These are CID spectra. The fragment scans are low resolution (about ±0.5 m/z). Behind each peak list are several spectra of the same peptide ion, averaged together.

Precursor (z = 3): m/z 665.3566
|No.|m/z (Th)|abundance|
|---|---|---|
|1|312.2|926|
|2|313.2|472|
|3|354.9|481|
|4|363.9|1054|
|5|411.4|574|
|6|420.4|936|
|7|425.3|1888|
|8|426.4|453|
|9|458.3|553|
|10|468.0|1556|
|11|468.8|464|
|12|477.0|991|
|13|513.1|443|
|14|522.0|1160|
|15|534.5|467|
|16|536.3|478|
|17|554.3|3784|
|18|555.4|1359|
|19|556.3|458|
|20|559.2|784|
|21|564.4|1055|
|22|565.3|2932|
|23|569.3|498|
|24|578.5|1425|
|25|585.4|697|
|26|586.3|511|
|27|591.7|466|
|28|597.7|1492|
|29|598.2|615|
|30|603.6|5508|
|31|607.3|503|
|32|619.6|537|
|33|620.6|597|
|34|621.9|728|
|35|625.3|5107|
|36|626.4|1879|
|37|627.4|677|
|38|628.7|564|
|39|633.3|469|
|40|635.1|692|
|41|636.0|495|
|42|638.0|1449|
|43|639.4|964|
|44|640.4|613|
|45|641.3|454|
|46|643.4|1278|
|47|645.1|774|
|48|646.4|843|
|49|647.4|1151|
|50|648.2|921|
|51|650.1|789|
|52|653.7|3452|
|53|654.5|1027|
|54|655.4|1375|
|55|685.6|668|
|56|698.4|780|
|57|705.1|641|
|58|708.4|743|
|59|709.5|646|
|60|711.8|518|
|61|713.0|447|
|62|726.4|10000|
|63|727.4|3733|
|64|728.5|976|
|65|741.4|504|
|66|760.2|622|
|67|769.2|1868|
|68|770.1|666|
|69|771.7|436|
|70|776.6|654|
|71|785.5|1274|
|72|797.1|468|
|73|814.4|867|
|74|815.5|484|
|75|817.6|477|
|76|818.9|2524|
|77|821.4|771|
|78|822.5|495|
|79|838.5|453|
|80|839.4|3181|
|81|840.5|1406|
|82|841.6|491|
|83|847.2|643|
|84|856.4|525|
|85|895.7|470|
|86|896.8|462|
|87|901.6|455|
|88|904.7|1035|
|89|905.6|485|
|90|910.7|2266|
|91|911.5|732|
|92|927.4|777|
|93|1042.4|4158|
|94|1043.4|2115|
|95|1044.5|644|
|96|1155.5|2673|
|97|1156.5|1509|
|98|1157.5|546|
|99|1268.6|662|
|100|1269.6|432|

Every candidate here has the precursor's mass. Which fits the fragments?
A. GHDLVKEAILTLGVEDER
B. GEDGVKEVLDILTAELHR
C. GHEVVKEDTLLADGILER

B

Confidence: 99%
Marked peaks: y2 at 312.2, y3 at 425.3, y4 at 554.3, y5 at 625.3, y6 at 726.4, y6^2 at 363.9, y7 at 839.4, y7^2 at 420.4, y8^2 at 477.0, y13^2 at 769.2, y14^2 at 818.9, y15^3 at 565.3, y16^2 at 904.7, y16^3 at 603.6, y17^3 at 646.4, b5 at 458.3, b8 at 814.4, b9 at 927.4, b10 at 1042.4, b10^2 at 522.0, b11 at 1155.5, b11^2 at 578.5, b12 at 1268.6, b15^2 at 785.5, b17^2 at 910.7, y4-18 at 536.3, y7-18 at 821.4, y3 iso1 at 426.4, y4 iso1 at 555.4, y5 iso1 at 626.4, y6 iso1 at 727.4, b8 iso1 at 815.5, y7 iso1 at 840.5, b10 iso1 at 1043.4, b11 iso1 at 1156.5, b12 iso1 at 1269.6